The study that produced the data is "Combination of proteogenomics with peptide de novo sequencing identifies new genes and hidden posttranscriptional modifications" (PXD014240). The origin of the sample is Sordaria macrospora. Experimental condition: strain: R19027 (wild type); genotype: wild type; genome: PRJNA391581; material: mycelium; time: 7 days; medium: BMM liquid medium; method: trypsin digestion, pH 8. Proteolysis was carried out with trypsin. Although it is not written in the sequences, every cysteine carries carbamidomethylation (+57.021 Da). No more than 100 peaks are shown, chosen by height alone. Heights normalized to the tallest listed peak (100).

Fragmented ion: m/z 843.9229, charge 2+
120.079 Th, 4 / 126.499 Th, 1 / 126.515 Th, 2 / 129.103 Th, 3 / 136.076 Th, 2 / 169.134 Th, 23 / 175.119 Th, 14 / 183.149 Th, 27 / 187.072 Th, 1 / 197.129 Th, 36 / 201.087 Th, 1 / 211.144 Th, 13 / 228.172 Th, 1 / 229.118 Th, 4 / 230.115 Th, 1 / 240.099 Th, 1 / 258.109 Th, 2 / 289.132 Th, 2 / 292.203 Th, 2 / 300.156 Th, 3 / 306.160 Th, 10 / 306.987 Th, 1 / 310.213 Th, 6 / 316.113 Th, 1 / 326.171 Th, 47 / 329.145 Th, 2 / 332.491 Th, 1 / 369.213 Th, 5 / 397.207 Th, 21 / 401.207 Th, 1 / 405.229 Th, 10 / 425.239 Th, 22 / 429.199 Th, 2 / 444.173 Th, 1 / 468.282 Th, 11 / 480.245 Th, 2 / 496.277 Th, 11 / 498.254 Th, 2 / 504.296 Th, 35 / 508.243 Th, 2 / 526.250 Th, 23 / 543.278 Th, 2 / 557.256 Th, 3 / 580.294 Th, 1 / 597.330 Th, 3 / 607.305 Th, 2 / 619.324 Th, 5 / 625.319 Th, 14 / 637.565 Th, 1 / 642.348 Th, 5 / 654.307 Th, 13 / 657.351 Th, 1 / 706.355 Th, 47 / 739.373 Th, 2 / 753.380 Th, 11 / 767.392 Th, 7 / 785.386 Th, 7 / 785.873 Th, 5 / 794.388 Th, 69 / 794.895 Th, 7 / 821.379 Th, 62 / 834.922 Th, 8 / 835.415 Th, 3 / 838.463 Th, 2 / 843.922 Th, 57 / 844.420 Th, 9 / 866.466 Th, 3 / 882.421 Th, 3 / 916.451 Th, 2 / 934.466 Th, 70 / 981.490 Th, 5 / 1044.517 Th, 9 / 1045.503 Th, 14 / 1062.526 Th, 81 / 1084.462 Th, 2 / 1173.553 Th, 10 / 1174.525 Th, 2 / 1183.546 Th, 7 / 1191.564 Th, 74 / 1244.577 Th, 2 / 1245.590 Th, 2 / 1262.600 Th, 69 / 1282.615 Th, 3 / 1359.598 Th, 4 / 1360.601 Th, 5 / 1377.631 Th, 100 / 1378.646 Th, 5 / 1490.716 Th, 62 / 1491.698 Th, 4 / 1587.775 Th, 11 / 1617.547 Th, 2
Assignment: VPLDAEQLDSDVVMR
Probability: 0.99
Alternative assignments: -
Modified residues: none; Calculated monoisotopic mass: 1685.8294 Da; Precursor error: +1.1 ppm; Share of listed intensity explained: 94%; Backbone bonds with an ion: 14 of 14; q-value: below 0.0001; Protein match: 5'-3' exoribonuclease 1 (SMACR_06532, A0A8S8ZW71); Location: 1099-1113; Organism: Sordaria macrospora; Stretches of unproven order: none
Annotation:
1377.631 y(12)
1062.526 y(9)
1191.564 y(10)
934.466 y(8)
1262.600 y(11)
794.388 y(14)^2+
1490.716 y(13)
821.379 y(7)
843.922 prec^2+
326.171 int(PLD)
706.355 y(6)
197.129 b(2)
504.296 y(4)
183.149 int(PL-CO)
526.250 int(PLDAE)
169.134 a(2)
425.239 b(4)
397.207 int(PLDA)
1045.503 y(9)-NH3
625.319 b(6)
175.119 y(1)
654.307 int(PLDAEQ)
211.144 int(PL)
496.277 b(5)
753.380 b(7)
468.282 a(5)
1587.775 y(14)
306.160 y(2)
405.229 y(3)
1173.553 y(10)-H2O
844.420 prec^2+ M+1
1044.517 y(9)-H2O
834.922 prec-H2O^2+
1183.546 b(11)
785.386 y(14)-H2O^2+
794.895 y(14)^2+ M+1
310.213 b(3)
785.873 y(14)-NH3^2+
619.324 y(5)
1378.646 y(12) M+1
981.490 b(9)
1360.601 y(12)-NH3
229.118 int(LD)
1282.615 b(12)
300.156 int(LDA)
866.466 b(8)
838.463 a(8)
916.451 y(8)-H2O
607.305 b(6)-H2O
289.132 y(2)-NH3
429.199 int(LDAE)
329.145 int(AEQ)
258.109 int(EQ)
292.203 b(3)-H2O
316.113 int(DAE)
187.072 int(DA)
444.173 int(DAEQ)
201.087 int(AE)
240.099 int(EQ-H2O)
230.115 int(EQ-CO)